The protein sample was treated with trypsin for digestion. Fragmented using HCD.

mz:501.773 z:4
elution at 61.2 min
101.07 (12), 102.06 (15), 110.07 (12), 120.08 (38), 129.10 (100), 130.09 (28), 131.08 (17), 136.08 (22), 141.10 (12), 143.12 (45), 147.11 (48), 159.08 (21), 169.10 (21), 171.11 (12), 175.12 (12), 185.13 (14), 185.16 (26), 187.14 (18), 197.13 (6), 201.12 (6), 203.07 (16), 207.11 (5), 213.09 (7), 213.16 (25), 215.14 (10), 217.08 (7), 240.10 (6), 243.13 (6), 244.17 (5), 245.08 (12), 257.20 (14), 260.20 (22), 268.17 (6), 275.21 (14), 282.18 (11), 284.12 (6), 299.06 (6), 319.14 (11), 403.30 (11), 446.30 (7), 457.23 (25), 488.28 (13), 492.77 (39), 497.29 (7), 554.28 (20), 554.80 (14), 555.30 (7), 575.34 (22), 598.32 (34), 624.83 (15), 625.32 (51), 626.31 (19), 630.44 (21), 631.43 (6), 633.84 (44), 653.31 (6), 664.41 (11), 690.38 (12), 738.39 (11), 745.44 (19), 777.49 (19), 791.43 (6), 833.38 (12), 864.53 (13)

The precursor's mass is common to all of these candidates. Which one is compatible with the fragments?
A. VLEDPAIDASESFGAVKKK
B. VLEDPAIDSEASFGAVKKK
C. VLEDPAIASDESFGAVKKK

Answer: C
Totals of matched b and y ions: 14 for A, 13 for B and 16 for C.

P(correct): 0.99
Assignments: E immonium = 102.06 | F immonium = 120.08 | y1-H2O = 129.10 | y1-NH3 = 130.09 | int AS-CO = 131.08 | int PA-CO = 141.10 | int AV-CO = 143.12 | y1 = 147.11 | int AS = 159.08 | int PA = 169.10 | int AV = 171.11 | int AI = 185.13 | a2 = 185.16 | int SD = 203.07 | int DP = 213.09 | b2 = 213.16 | int LE-CO = 215.14 | int ES = 217.08 | int LE = 243.13 | int ED = 245.08 | y2-H2O = 257.20 | y2 = 275.21 | int PAI = 282.18 | int DPA = 284.12 | y3 = 403.30 | b4 = 457.23 | y9-H2O++ = 488.28 | y9++ = 497.29 | b5 = 554.28 | y10++ = 554.80 | y11++ = 598.32 | y12-H2O++ = 624.83 | b6 = 625.32 | y6 = 630.44 | y12++ = 633.84 | y13++ = 690.38 | b7 = 738.39 | y7 = 777.49 | b8-H2O = 791.43 | y8 = 864.53